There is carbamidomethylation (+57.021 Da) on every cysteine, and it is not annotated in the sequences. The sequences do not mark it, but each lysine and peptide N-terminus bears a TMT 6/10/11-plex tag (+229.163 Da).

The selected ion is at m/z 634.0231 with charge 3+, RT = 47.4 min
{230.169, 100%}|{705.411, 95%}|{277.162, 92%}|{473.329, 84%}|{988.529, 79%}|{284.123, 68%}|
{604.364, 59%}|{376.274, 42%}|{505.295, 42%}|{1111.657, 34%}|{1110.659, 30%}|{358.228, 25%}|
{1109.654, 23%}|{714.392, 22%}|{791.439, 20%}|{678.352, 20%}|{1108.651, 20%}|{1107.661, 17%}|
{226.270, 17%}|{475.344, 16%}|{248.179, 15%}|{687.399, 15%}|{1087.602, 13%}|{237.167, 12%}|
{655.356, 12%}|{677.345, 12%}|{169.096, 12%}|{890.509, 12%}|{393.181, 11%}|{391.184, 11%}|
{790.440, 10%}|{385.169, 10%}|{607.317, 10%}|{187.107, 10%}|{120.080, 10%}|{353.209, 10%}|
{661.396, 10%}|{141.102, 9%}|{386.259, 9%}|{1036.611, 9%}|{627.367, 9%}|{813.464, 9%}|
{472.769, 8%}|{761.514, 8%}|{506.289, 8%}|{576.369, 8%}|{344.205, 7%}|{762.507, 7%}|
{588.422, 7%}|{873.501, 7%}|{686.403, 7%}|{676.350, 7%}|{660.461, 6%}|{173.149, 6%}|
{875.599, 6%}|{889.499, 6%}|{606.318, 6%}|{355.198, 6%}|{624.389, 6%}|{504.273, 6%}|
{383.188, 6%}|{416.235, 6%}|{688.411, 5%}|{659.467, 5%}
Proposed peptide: QFVTPADVVSGN[Ammonia-loss]PK
Chance of being right: 70%
Fragment ions:
{230.169, 100%} whole tag|{705.411, 95%} b4|{277.162, 92%} y3-NH3^2|{473.329, 84%} y2|{988.529, 79%} b7|{284.123, 68%} PAD internal|
{604.364, 59%} b3|{376.274, 42%} y1|{505.295, 42%} b2|{1111.657, 34%} none|{1110.659, 30%} none|{358.228, 25%} b1|
{1109.654, 23%} none|{714.392, 22%} y5|{791.439, 20%} none|{678.352, 20%} none|{1108.651, 20%} none|{1107.661, 17%} none|
{226.270, 17%} none|{475.344, 16%} none|{248.179, 15%} none|{687.399, 15%} b4-H2O|{1087.602, 13%} b8|{237.167, 12%} y2^2|
{655.356, 12%} none|{677.345, 12%} none|{169.096, 12%} PA internal|{890.509, 12%} none|{393.181, 11%} none|{391.184, 11%} none|
{790.440, 10%} none|{385.169, 10%} TPAD internal|{607.317, 10%} none|{187.107, 10%} VS internal|{120.080, 10%} Imm-F|{353.209, 10%} none|
{661.396, 10%} none|{141.102, 9%} PA-CO internal|{386.259, 9%} none|{1036.611, 9%} none|{627.367, 9%} y4|{813.464, 9%} y6|
{472.769, 8%} none|{761.514, 8%} none|{506.289, 8%} none|{576.369, 8%} a3|{344.205, 7%} none|{762.507, 7%} none|
{588.422, 7%} none|{873.501, 7%} b6|{686.403, 7%} none|{676.350, 7%} none|{660.461, 6%} none|{173.149, 6%} none|
{875.599, 6%} none|{889.499, 6%} none|{606.318, 6%} none|{355.198, 6%} none|{624.389, 6%} none|{504.273, 6%} none|
{383.188, 6%} PADV internal|{416.235, 6%} none|{688.411, 5%} none|{659.467, 5%} none

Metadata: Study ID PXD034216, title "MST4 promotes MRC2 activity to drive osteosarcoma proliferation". The origin of the sample is Homo sapiens. Sample details: strain: SaOS-2; material: osteosarcoma cells; tmt mix: MST4 overexpression and empty vector control, three replicates each. The proteins underwent trypsin digestion. These are HCD spectra acquired on Orbitrap Fusion.